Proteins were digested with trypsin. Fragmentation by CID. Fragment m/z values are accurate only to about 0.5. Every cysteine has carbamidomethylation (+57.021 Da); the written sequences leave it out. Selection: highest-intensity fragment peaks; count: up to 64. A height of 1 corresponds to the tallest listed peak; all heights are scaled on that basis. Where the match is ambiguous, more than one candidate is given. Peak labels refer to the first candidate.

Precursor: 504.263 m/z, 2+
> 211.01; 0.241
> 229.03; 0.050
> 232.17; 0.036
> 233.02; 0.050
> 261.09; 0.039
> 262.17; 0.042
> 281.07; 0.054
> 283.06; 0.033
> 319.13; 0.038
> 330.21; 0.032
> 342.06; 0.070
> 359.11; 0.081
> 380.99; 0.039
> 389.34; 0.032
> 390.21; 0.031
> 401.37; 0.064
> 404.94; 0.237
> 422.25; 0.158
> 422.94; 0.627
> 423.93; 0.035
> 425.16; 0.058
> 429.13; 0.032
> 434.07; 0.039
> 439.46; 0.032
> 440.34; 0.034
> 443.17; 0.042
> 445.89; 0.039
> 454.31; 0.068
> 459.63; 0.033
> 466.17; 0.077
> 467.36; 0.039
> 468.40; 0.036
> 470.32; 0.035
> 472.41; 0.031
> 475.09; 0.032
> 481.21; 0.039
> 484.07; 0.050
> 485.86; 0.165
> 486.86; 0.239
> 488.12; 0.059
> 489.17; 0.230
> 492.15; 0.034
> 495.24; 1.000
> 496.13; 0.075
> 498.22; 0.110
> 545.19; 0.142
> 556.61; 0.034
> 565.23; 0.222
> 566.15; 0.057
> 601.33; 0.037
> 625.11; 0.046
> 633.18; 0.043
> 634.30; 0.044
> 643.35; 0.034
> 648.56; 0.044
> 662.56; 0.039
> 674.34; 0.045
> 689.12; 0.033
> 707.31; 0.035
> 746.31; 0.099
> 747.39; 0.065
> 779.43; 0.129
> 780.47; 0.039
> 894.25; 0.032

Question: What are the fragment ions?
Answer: 262.17 = y2 +SR, 319.13 = y3 +G, 466.17 = y4 +M[+15.9949], 565.23 = y5 +V, 779.43 = y7 +TI, 229.03 = b2 +ID, 330.21 = b3 +T, 443.17 = b4 +I, 746.31 = b7 +VM[+15.9949]G, 211.01 = b2-H2O, 425.16 = b4-H2O, 495.24 = p-H2O++, 566.15 = y5 iso1, 780.47 = y7 iso1

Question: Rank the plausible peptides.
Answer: IDTIVM[+15.9949]GSR
Reliability: very high

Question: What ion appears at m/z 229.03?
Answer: The ion b2 accounts for m/z 229.03: the first 2 residues (ID), charge 1+.